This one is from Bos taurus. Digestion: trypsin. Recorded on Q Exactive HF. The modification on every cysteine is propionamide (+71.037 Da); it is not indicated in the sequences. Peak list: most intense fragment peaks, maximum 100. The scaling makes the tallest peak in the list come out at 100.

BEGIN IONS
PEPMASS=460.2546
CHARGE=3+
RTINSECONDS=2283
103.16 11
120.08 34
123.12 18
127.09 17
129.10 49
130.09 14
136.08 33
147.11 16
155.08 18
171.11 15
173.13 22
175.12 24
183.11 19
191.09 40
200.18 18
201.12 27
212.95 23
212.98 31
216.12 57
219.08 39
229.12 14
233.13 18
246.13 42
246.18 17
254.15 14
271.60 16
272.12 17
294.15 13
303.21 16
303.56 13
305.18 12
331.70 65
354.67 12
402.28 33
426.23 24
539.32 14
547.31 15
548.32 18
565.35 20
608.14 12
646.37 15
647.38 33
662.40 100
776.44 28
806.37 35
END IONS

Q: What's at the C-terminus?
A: Arginine, written R.

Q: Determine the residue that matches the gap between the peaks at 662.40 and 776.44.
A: Measured gap 114.04 versus residue mass 114.04: a match to asparagine (N).

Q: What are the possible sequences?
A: M[Oxidation]AASLLNPYVKR
Confidence: 99%

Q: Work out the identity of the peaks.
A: 662.40 y5, 331.70 y5^2, 191.09 a2, 219.08 b2, 136.08 imm Y, 402.28 y3, 776.44 y6, 175.12 y1, 426.23 b5-CH4SO, 565.35 y4, 155.08 b2-CH4SO, 548.32 y4-NH3, 303.21 y2, 539.32 b6-CH4SO